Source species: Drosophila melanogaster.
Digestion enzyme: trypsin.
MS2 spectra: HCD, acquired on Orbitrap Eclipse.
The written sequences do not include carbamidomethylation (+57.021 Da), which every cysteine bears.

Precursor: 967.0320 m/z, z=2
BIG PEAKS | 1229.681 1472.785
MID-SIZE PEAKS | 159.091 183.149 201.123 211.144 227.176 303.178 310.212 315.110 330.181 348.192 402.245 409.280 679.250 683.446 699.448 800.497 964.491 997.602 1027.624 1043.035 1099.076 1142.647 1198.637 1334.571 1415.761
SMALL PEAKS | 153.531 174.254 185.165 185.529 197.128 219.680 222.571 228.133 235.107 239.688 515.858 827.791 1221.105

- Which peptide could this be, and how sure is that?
  FSILGWSDGGITALIVAGR
Reliability: 0.99
Other possibilities: none

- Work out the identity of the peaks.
  303.178  y3
402.245  y4
699.448  y7
800.497  y8
1027.624  y11
1142.647  y12
1229.681  y13
1415.761  y14
1472.785  y15
235.107  b2
348.192  b3
330.181  b3-H2O
201.123  SI internal
227.176  IL internal
228.133  GGI internal
159.091  imm(W)

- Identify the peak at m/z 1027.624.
  Peak at m/z 1027.624, assigned y11: the last 11 residues (GGITALIVAGR), charge 1+.

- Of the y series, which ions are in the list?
  y3, y4, y7, y8, y11, y12, y13, y14 and y15.

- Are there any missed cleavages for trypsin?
  No.

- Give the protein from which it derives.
  SD22712p (CG5377, Q8MRU8), residues 117 to 135 (shared; other genes: 1).